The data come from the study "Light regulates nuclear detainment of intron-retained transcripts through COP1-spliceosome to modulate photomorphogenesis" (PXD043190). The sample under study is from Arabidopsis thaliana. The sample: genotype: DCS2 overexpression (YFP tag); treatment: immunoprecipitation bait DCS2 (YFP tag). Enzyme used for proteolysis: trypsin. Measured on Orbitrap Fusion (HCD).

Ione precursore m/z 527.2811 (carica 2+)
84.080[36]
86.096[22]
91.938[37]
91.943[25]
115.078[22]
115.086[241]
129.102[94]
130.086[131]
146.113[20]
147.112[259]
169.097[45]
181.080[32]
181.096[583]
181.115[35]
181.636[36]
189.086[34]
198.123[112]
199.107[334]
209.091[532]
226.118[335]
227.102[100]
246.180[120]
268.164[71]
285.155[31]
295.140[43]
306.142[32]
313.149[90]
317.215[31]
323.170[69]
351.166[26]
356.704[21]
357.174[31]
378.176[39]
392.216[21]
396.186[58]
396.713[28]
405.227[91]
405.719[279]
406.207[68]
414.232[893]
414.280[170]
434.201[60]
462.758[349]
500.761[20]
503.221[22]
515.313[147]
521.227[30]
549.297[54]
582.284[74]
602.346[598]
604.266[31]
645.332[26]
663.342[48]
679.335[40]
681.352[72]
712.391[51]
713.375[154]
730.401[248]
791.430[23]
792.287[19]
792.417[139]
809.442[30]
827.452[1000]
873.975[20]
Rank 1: EPPQSTPAVK, near certain
Modifications: none; Chemical formula: C46H76N12O16; Precursor mass error: -2.4 ppm; Share of listed intensity explained: 76%; Residues the ladder does not order: T6-P7
Ion assignments: y1 147.11 | y2 246.18 | y3 317.22 | y5 515.31 | y6 602.35 | y7 730.40 | y8 827.45 | y8^2+ 414.23 | y9^2+ 462.76 | b2 227.10 | y1-H2O 129.10 | y1-NH3 130.09 | y7-H2O 712.39 | y7-NH3 713.38 | y7-H2O^2+ 356.70 | y8-H2O 809.44 | y8-H2O^2+ 405.23 | y8-NH3^2+ 405.72 | b2-H2O 209.09 | b3-H2O 306.14 | b4-H2O 434.20 | b5-H2O 521.23 | a2 199.11 | internal PA 169.10 | internal ST 189.09 | internal PQ-CO 198.12 | internal PQ 226.12 | internal PAV 268.16 | internal PQS-H2O 295.14 | internal PQS 313.15 | internal PPQ 323.17 | internal STPA 357.17 | internal PQSTPA 582.28 | immonium K-NH3 84.08